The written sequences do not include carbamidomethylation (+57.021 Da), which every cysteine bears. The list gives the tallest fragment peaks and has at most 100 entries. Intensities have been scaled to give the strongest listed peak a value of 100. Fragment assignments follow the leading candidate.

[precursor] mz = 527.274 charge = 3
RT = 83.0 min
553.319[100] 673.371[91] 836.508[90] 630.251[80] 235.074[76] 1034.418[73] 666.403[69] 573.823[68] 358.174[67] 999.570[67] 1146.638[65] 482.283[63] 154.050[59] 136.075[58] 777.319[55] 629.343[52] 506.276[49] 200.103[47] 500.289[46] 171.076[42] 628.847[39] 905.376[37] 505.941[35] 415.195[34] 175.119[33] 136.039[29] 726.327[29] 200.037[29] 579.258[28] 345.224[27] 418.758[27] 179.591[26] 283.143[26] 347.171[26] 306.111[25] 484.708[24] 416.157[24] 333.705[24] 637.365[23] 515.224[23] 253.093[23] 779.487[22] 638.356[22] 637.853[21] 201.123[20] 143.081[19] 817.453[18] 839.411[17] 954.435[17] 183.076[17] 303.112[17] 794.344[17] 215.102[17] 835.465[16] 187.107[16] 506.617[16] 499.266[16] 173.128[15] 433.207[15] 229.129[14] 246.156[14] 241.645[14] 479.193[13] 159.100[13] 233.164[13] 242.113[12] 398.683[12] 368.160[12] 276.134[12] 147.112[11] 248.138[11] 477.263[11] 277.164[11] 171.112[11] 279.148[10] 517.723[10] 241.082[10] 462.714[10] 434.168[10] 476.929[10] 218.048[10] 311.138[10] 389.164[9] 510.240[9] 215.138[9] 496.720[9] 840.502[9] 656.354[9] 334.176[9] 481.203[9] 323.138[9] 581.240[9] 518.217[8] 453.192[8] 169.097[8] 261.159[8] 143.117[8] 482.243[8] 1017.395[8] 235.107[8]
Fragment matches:
175.119 y1
246.156 y2
345.224 y3
482.283 y4
241.645 y4++
553.319 y5
277.164 y5++
666.403 y6
333.705 y6++
779.487 y7
836.508 y8
418.758 y8++
999.570 y9
500.289 y9++
1146.638 y10
573.823 y10++
637.853 y11++
673.371 y12++
235.074 b2
306.111 b3
434.168 b4
581.240 b5
229.129 y2-NH3
629.343 y11-NH3++
171.076 b2-CH4SO
242.113 b3-CH4SO
416.157 b4-H2O
505.941 precursor-CH4SO+++
143.117 int(GL-CO)
171.112 int(GL)
200.103 int(AQ)
248.138 int(QF-CO)
276.134 int(QF)
283.143 int(FY-CO)
311.138 int(FY)
334.176 int(YGL)
347.171 int(AQF)
368.160 int(FYG)
136.075 Y immonium
506.276 precursor-CH4SO+++ isotope
638.356 y11++ isotope
Shortlist:
1. SM(+15.99)AQFYGLLAHVAR | 0.99
Elemental formula: C71H110N20O19S | Matched intensity: 55% | Cleavages seen: 12 of 13 | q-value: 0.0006 | Taxon: Homo sapiens | Residues the ladder does not order: S1-M2

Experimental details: The material is from Homo sapiens. Proteins were digested with trypsin. Precursors were fragmented using HCD; instrument: Orbitrap Fusion Lumos.